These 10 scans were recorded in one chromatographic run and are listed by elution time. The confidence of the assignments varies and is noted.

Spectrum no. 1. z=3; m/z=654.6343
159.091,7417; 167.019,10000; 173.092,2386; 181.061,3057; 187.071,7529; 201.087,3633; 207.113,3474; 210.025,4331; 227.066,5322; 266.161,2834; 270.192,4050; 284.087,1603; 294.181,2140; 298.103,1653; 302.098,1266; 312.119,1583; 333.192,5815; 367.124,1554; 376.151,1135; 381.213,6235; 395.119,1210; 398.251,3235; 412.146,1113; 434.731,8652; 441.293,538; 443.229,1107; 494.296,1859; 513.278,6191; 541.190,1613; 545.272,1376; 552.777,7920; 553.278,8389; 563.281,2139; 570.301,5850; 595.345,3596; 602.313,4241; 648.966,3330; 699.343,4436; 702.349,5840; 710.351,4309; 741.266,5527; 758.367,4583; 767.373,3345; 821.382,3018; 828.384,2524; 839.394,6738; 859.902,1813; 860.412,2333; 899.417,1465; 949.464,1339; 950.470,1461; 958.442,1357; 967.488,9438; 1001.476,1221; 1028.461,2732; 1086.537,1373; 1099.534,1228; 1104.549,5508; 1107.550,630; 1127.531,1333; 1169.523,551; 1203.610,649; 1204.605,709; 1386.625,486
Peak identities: y2 +WK = 333.192; y4 +ET = 563.281; y5 +F = 710.351; y6 +E = 839.394; y7 +K = 967.488; y8 +H = 1104.549; y8^2 = 552.777; y9 +V = 1203.610; y9^2 = 602.313; y11^2 +AE = 702.349; y14^2 +GEE = 859.902; y4-18 = 545.272; y6-18 = 821.382; y7-17 = 950.470; y8-18 = 1086.537; y12-17^2 = 758.367; b2-17 = 227.066; b3-17 = 284.087; b4-18 = 412.146; b5-18 = 541.190; b7-18 = 741.266; precursor-17^3 = 648.966; int(EA-28) = 173.092; int(GE) = 187.071; int(EA) = 201.087; int(HK) = 266.161; int(DGE) = 302.098; immonium W = 159.091; y8^2 isotope = 553.278; y9 isotope = 1204.605
Candidates, best first:
- QDGEEAEVHKEFETWK - near certain, 99%
Modified residues: none; Calculated mass: 1960.8803 Da; Bonds covered: 9 of 15; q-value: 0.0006; Peptide ends: one end was not made by the enzyme

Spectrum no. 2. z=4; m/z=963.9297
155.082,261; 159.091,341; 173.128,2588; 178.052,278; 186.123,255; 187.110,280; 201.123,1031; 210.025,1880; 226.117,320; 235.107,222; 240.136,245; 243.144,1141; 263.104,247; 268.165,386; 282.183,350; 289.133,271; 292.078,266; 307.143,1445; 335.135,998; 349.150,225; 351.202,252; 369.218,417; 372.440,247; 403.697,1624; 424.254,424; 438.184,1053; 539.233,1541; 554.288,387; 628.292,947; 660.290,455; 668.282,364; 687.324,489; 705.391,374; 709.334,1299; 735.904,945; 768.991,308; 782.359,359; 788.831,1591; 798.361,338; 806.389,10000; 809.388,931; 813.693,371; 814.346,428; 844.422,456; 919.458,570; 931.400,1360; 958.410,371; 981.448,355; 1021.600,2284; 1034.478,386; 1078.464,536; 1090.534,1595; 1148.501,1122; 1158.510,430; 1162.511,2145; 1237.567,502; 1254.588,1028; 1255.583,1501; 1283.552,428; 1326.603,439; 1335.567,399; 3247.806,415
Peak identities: y2 +C(+57.02)K = 307.143; y3 +M = 438.184; y4 +T = 539.233; y6 +GL = 709.334; y7 +P = 806.389; y7^2 = 403.697; y8 +L = 919.458; y10 +GN = 1090.534; b2 +TV = 201.123; b6 = 687.324; b8 +ED = 931.400; b9 +F = 1078.464; b11 +QE = 1335.567; b11^2 = 668.282; b20^3 = 768.991; y2-18 = 289.133; b5-18 = 554.288; b7-18 = 798.361; b16-17^2 = 958.410; a2 = 173.128; int(PG) = 155.082; int(NK) = 243.144; int(LPG) = 268.165; int(MC(+57.02)) = 292.078; int(YGN) = 335.135
Candidates, best first:
- TVNKEDEDFQESNKMHSIN(+0.98)GYMYGNLPGLTMC(+57.02)K as its M+1 isotope - likely, 65%
- TVNKEDEDFQESN(+0.98)KMHSINGYMYGNLPGLTMC(+57.02)K as its M+1 isotope - long shot, 10%
- TVNKEDEDFQESNKMHSINGYMYGN(+0.98)LPGLTMC(+57.02)K as its M+1 isotope - long shot, 10%

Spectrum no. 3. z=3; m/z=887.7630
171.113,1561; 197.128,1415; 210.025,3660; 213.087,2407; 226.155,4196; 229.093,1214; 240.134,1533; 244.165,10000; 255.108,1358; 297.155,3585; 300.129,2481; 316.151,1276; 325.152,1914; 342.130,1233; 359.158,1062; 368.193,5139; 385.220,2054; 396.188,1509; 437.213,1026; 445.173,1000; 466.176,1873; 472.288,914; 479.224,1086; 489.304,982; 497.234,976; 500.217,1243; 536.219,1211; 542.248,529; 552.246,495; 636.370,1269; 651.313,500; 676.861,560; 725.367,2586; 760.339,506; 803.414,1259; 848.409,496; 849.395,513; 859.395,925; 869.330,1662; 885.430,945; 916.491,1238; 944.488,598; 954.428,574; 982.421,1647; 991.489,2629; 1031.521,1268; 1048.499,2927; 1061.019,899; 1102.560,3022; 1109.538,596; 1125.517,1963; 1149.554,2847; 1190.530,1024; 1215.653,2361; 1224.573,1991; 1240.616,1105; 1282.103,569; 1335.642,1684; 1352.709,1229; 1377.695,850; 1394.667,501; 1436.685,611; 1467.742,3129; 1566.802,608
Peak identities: y2 +PK = 244.165; y7 = 803.414; y8 +L = 916.491; y9 +D = 1031.521; y10 +A = 1102.560; y11 +L = 1215.653; y12 +H = 1352.709; y12^2 = 676.861; y13 +N(+0.98) = 1467.742; y14 +V = 1566.802; b4 = 300.129; b6 +LE = 542.248; y2-18 = 226.155; y13-18^2 = 725.367; b5-17 = 396.188; int(GNG) = 229.093; int(N(+0.98)HLA) = 437.213
Candidates, best first:
- AGNGLESYTMAVN(+0.98)HLADLTTEEVPK - very likely, 90%
Modified residues: deamidation on N13; Calculated mass: 2660.2640 Da; Bonds covered: 11 of 24; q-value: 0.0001

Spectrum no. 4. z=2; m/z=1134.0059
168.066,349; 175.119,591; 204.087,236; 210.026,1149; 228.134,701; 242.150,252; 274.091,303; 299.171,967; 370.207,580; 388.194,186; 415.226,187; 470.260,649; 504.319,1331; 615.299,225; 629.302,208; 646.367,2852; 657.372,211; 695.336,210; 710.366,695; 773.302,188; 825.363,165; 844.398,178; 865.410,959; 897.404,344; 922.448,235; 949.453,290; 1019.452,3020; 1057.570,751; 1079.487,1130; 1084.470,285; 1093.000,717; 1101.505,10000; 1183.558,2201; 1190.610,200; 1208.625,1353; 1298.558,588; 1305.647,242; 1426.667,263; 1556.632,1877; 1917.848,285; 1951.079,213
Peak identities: y1 +R = 175.119; y6 = 710.366; y16^2 = 897.404; b7 = 629.302; b11 = 1019.452; b16 = 1556.632; y6-64 = 646.367; y9-64 = 949.453; y11-64 = 1183.558; y16-64^2 = 865.410; precursor-64^2 = 1101.505
Candidates, best first:
- TGGAADRFGADSFGMDLGAFM(+15.99)R as its M+1 isotope - toss-up, 60%

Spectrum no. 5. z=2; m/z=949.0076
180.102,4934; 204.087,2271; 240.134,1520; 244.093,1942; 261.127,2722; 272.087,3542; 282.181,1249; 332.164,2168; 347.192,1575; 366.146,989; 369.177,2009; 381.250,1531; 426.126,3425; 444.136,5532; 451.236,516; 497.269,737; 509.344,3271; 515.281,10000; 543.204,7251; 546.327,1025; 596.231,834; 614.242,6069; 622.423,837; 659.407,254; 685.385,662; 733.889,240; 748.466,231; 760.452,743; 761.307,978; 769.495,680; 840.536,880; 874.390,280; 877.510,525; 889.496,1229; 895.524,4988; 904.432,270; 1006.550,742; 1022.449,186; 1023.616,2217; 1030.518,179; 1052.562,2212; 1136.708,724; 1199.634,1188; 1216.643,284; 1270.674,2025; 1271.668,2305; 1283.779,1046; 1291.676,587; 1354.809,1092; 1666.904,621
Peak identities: y3 +AEK = 347.192; y5 +PA = 515.281; y7 +AV = 685.385; y9 +PL = 895.524; y10 +K = 1023.616; y11 +I = 1136.708; y12 +F = 1283.779; y13 +A = 1354.809; b3 +(+27.99)-DGA = 272.087; b5 +GD = 444.136; b6 +V = 543.204; b7 +A = 614.242; b8 +F = 761.307; b9 +I = 874.390; y5-18 = 497.269; b5-18 = 426.126; b7-18 = 596.231; a3 = 244.093; int(PAA) = 240.134; int(PLA) = 282.181; int(PAAE) = 369.177; int(PLAV) = 381.250
Candidates, best first:
- (+27.99)-DGAGDVAFIKPLAVPAAEK - very likely, 90%
Modified residues: formylation on the N-terminus; Calculated mass: 1895.9993 Da; Bonds covered: 10 of 18; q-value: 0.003

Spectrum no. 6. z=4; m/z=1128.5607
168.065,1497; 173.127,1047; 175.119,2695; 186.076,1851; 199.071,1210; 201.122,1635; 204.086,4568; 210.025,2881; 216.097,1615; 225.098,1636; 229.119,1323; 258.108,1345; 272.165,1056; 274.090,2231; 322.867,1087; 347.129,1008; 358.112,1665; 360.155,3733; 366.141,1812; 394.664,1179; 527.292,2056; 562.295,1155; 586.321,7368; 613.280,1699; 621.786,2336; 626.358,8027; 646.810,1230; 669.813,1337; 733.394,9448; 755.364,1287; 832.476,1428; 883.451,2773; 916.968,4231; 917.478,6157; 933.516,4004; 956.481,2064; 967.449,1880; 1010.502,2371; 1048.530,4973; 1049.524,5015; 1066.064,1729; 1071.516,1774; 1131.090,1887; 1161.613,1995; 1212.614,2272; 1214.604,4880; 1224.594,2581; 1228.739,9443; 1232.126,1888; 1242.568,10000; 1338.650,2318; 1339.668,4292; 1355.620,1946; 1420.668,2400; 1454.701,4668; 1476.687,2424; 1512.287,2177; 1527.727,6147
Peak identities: y1 +R = 175.119; y5 = 586.321; y6 +F = 733.394; y7 +V = 832.476; y8 +T = 933.516; y9 +D = 1048.530; y10 +I = 1161.613; y19^2 = 1066.064; y24^2 = 1338.650; y27^2 +SQY = 1527.727; b4 = 527.292; b5 +V = 626.358; b8 +SNE = 956.481; b11 +NGD = 1242.568; b11^2 = 621.786; b12 +L = 1355.620; b13 +V = 1454.701; b17^2 = 967.449; b11-17^2 = 613.280; b12-17^2 = 669.813; int(SL-28) = 173.127; int(SL) = 201.122; int(SQ) = 216.097; int(DL) = 229.119
Candidates, best first:
- ERQLVSNENGDLVSQYTDSLESQHAFAKEAIDTVFPSNIR as its M+3 isotope - very likely, 90%
Modified residues: none; Calculated mass: 4507.1892 Da; Bonds covered: 16 of 39; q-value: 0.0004

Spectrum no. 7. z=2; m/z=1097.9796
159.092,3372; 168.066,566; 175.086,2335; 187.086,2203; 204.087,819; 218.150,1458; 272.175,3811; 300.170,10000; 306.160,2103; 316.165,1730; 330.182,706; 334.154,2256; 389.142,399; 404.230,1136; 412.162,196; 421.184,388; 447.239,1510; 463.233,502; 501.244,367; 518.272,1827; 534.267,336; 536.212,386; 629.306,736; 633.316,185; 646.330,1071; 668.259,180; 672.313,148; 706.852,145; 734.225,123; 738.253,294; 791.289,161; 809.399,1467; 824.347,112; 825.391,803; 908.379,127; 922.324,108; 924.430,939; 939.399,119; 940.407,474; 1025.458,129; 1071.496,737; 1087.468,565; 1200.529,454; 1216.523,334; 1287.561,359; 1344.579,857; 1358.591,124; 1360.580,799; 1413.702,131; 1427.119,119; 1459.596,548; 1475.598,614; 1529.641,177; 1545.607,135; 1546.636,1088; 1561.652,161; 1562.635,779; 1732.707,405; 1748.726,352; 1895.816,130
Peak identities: -
Candidates, best first: unassigned

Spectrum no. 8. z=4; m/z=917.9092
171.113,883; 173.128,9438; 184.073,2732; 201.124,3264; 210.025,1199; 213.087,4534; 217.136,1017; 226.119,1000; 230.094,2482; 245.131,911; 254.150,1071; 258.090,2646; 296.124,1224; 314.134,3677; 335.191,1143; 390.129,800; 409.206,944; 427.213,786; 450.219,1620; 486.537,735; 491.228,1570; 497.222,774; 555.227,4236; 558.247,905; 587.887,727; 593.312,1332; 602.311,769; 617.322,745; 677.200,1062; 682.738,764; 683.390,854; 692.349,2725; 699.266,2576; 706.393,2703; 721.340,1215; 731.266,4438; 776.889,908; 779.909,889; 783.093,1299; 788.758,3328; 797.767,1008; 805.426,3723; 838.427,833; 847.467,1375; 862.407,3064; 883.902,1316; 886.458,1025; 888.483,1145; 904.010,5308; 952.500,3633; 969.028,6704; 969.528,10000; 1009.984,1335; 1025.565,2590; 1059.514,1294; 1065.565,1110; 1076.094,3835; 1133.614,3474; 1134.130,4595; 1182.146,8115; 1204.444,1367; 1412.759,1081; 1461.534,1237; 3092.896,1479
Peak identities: y4 = 555.227; y10 = 1204.444; y11^2 +C(+57.02) = 682.738; y12 +P = 1461.534; y12^2 = 731.266; y4-64 = 491.228; y6-64 = 721.340; y12-64^2 = 699.266; b5-18 = 497.222; b19-17^2 = 1009.984; b20-17^2 = 1059.514
Candidates, best first:
- MPQASFQEMAGMVDKIVATVAPC(+57.02)C(+57.02)SGDMVTC(+57.02)M(+15.99)K as its M+2 isotope - toss-up, 60%

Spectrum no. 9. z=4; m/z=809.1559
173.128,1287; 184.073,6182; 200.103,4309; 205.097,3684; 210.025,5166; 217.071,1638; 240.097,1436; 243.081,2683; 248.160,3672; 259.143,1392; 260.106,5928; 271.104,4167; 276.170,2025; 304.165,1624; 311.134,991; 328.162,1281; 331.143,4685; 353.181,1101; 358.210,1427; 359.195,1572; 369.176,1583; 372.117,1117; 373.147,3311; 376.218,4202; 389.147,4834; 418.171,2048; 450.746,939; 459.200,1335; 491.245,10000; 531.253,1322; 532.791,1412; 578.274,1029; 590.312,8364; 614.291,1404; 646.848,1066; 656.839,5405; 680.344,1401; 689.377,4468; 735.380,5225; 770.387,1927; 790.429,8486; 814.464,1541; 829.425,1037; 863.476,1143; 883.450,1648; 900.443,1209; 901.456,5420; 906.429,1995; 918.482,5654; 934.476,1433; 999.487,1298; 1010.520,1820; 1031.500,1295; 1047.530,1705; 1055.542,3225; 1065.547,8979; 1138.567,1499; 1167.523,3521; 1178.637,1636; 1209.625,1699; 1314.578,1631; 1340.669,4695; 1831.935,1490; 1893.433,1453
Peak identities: y2 +TK = 248.160; y3 +Q = 376.218; y4 +D = 491.245; y5 +V = 590.312; y6 +V = 689.377; y7 +T = 790.429; y8 +Q = 918.482; y9 +F = 1065.547; y10 +L = 1178.637; y15^2 = 883.450; b2 +MQ = 260.106; b3 +A = 331.143; b4 +Q = 459.200; b11^2 = 614.291; b12 +L = 1340.669; b14^2 +QA = 770.387; y3-18 = 358.210; y3-17 = 359.195; y8-17 = 901.456; y8-18^2 = 450.746; y9-18 = 1047.530; b2-17 = 243.081; int(QA) = 200.103; int(FK) = 276.170; int(QAQ) = 328.162; int(QME) = 389.147
Candidates, best first:
- MQAQFKPLADD(-18.01)LQAQMEQLFQTVVDQTK - toss-up, 45%
- MQAQFKPLAD(-18.01)DLQAQMEQLFQTVVDQTK - toss-up, 40%

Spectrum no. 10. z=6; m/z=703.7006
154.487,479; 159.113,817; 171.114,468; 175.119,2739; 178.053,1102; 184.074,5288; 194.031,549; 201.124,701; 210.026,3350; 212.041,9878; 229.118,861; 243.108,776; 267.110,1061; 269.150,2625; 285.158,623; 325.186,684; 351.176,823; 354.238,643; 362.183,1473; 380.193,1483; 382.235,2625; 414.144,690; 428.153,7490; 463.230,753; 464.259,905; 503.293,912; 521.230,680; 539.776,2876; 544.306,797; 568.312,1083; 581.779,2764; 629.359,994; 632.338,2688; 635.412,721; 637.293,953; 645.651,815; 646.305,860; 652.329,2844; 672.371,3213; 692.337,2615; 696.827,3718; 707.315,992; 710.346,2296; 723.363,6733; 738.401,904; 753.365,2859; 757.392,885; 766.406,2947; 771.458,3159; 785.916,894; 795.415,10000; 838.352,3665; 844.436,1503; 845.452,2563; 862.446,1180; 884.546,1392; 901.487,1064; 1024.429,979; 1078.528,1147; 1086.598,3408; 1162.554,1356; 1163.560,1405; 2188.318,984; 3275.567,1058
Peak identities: y1 +R = 175.119; y4 +AEK = 503.293; y5 +E = 632.338; y7 +MV = 862.446; y11 = 1162.554; y11^2 = 581.779; y12^2 +E = 646.305; y13^2 +T = 696.827; y14^2 +L = 753.365; b2 +EH = 267.110; b3 +I = 380.193; b6 +TQT = 710.346; y7-18 = 844.436; y12-18^2 = 637.293; b3-18 = 362.183; b4-18 = 463.230; b6-18 = 692.337; int(PNI) = 325.186; y11 isotope = 1163.560
Candidates, best first:
- EHITQTFPNINDLVKQSIFISVSVLTEGGGEMVEAEKR as its M+1 isotope - likely, 80%

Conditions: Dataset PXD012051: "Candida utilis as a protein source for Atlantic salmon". The sample comes from Salmo salar. Sample details: material: blood plasma. The digestion used trypsin. Mass spectrometer used: Q Exactive.